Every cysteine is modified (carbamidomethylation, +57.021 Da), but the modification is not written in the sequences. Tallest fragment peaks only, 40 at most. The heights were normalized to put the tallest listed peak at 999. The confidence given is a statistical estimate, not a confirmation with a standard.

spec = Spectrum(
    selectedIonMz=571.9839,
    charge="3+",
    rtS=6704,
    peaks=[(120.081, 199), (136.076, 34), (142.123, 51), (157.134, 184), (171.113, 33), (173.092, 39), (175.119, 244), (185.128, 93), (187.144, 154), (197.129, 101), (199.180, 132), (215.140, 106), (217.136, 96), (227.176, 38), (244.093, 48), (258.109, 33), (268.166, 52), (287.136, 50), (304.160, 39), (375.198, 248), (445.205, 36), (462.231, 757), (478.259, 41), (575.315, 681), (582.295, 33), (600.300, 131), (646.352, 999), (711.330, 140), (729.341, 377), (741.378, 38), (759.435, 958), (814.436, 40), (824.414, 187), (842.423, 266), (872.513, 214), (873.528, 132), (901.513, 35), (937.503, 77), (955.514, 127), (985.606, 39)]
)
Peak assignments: y1 +R 175.119, y2 +E 304.160, y3 +A 375.198, y4 +S 462.231, y5 +L 575.315, y6 +A 646.352, y7 +L 759.435, y8 +I 872.513, y9 +L 985.606, b2 +LT 215.140, b7 600.300, b8 +E 729.341, b9 +L 842.423, b10 +I 955.514, y2-NH3 287.136, y4-NH3 445.205, b2-H2O 197.129, b3-H2O 268.166, b7-H2O 582.295, b8-H2O 711.330, b9-H2O 824.414, b10-H2O 937.503, a2 187.144, a9 814.436, LA-CO internal 157.134, TA internal 173.092, LA internal 185.128, LI-CO internal 199.180, LI internal 227.176, ADG internal 244.093, AAD internal 258.109
Possible sequences:
1. LTAADGAELILALSAER, very strong
Chemical formula: C74H128N20O26
Calculated monoisotopic mass: 1712.9309 Da
Intensity explained: 91%
Bonds covered: 11 of 16
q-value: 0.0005
Protein: Uncharacterized protein (F7D13_10535, A0ABX6EJW5)
Measured neutral mass: 1712.930 Da

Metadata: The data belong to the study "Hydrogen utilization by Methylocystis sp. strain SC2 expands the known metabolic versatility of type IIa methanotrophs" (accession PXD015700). Sample species: Methylocystis hydrogenophila. The digesting enzyme was trypsin. Instrument | Q Exactive.